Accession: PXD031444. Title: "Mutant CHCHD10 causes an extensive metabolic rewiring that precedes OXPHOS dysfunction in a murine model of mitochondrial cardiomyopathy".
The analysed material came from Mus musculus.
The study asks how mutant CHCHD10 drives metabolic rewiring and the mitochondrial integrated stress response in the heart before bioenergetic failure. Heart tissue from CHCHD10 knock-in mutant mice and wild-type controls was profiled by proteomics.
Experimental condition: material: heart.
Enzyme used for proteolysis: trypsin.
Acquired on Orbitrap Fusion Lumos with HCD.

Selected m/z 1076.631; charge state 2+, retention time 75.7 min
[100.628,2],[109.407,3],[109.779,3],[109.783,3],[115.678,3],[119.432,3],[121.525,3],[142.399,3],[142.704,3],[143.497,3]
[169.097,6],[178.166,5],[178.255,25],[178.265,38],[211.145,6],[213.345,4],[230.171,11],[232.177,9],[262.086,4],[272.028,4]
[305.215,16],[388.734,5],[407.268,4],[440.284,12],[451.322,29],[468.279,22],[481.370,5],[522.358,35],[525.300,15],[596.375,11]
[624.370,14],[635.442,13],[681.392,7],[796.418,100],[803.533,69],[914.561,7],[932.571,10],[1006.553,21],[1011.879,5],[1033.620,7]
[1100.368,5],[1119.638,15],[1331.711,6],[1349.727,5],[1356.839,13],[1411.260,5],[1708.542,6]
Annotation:
451.322,y1
522.358,y2
635.442,y3
803.533,y5
932.571,y6
1033.620,y7
1356.839,y10
468.279,b1
525.300,b2
624.370,b3
681.392,b4
796.418,b5
1006.553,b7
1119.638,b8
1349.727,b10
914.561,y6-H2O
1331.711,b10-H2O
440.284,a1
596.375,a3
169.097,PA internal
211.145,PI internal
305.215,whole tag
Proposed peptide: (+304.21)-YGVGDPILTEPAIAK(+304.21)
Probability correct: 99%
Modifications: a TMTpro tag on the N-terminus and a TMTpro tag on K15 | Explained intensity: 73%